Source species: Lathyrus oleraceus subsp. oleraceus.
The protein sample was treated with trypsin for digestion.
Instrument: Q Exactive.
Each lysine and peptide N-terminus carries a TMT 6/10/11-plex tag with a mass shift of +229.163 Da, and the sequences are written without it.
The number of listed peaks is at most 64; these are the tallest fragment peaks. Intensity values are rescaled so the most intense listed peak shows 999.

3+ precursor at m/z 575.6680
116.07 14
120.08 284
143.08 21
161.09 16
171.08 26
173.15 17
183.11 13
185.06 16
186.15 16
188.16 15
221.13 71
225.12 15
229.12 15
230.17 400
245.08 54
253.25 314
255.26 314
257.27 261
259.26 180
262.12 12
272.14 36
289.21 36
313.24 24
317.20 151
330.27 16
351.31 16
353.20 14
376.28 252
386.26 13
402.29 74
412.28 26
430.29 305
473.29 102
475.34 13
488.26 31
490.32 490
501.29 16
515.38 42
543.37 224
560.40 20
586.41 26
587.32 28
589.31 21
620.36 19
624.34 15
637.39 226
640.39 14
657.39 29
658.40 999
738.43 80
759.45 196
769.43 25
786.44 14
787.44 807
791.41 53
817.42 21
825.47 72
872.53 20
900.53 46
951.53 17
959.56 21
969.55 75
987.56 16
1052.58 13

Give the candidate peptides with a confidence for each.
{"SLLDELSTFNK": "very high"}

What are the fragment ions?
376.28	y(1)
490.32	y(2)
637.39	y(3)
738.43	y(4)
825.47	y(5)
317.20	b(1)
430.29	b(2)
543.37	b(3)
658.40	b(4)
787.44	b(5)
900.53	b(6)
987.56	b(7)
473.29	y(2)-NH3
620.36	y(3)-NH3
412.28	b(2)-H2O
640.39	b(4)-H2O
769.43	b(5)-H2O
969.55	b(7)-H2O
289.21	a(1)
402.29	a(2)
515.38	a(3)
759.45	a(5)
872.53	a(6)
959.56	a(7)
229.12	int LD
245.08	int DE
262.12	int FN
120.08	immonium F
230.17	tag ion

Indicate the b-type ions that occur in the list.
b1, b2, b3, b4, b5, b6 and b7.

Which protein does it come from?
Outer envelope pore protein 16-2, chloroplastic (KIW84_040881, A0A9D5AQE3, Pisum sativum), residues 45 to 55.